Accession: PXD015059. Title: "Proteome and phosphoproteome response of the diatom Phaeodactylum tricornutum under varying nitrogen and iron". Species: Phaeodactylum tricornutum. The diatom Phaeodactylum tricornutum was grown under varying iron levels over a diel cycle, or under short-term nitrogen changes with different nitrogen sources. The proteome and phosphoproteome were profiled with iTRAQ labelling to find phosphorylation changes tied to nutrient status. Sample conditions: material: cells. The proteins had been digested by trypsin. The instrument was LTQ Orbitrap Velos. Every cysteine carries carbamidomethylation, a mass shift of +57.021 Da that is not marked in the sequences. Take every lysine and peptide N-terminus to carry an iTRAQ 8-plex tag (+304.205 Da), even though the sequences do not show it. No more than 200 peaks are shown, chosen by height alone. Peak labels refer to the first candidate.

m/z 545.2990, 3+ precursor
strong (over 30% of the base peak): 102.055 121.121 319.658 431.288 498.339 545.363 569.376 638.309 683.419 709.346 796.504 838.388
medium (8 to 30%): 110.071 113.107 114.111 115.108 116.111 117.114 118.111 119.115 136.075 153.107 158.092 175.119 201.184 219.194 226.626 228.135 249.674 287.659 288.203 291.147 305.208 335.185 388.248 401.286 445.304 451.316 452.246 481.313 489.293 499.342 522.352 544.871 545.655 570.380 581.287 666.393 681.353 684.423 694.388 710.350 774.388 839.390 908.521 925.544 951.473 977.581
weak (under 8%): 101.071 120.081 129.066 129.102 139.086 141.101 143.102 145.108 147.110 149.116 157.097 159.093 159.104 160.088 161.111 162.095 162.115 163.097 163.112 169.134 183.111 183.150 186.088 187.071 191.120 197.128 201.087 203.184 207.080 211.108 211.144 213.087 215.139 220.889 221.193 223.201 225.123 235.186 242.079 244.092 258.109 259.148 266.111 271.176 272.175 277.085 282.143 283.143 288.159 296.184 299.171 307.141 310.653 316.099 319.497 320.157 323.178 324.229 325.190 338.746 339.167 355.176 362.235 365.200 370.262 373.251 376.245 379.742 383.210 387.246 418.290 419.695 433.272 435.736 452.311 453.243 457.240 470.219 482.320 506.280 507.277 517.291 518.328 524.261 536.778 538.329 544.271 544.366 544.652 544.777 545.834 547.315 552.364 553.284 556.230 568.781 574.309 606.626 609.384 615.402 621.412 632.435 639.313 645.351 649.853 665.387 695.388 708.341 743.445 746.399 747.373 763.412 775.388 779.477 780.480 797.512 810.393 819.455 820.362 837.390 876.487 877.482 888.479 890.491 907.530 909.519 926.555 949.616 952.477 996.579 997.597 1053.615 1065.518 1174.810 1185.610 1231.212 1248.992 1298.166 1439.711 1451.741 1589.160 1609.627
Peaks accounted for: 101.071 = internal-GA-CO; 102.055 = immonium E; 113.107 = reporter ion; 114.111 = reporter ion; 115.108 = reporter ion; 116.111 = reporter ion; 117.114 = reporter ion; 118.111 = reporter ion; 119.115 = reporter ion; 121.121 = reporter ion; 129.066 = internal-GA; 158.092 = y1-NH3; 175.119 = y1; 183.150 = internal-PI-CO; 186.088 = internal-NA; 187.071 = internal-EG; 201.087 = internal-AE; 211.144 = internal-PI; 228.135 = internal-LN; 249.674 = y4²⁺; 258.109 = internal-EGA; 271.176 = y2-NH3; 288.203 = y2; 299.171 = internal-LNA; 324.229 = internal-PIL; 401.286 = y3; 452.246 = b1; 481.313 = y4-NH3; 482.320 = y4-NH3 iso1; 498.339 = y4; 499.342 = y4 iso1; 517.291 = b2-CH4SO; 569.376 = y5; 570.380 = y5 iso1; 574.309 = b3-CH4SO; 581.287 = b2; 638.309 = b3; 639.313 = b3 iso1; 645.351 = b4-CH4SO; 666.393 = y6-NH3; 681.353 = a4; 683.419 = y6; 684.423 = y6 iso1; 709.346 = b4; 710.350 = b4 iso1; 774.388 = b5-CH4SO; 775.388 = b5-CH4SO iso1; 779.477 = y7-NH3; 780.480 = y7-NH3 iso1; 796.504 = y7; 797.512 = y7 iso1; 810.393 = a5; 838.388 = b5; 839.390 = b5 iso1; 907.530 = y8-H2O; 908.521 = y8-NH3; 909.519 = y8-NH3 iso1; 925.544 = y8; 926.555 = y8 iso1; 951.473 = b6; 952.477 = b6 iso1; 996.579 = y9; 1053.615 = y10; 1065.518 = b7
Candidates, best first:
1. M(ox)EGAELNAPILR, probability 0.99
Modifications: oxidation on M1; Molecular formula: C63[13C]7H120N19[15N]O22S; Theoretical neutral mass: 1632.8812 Da; Error: -3.7 ppm; Matched intensity: 58%; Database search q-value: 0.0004; Source protein: Dynamin-type G domain-containing protein (PTTT1_LOCUS5830, A0A8J9RZD6); Species: Phaeodactylum tricornutum; Observed mass: 1632.875 Da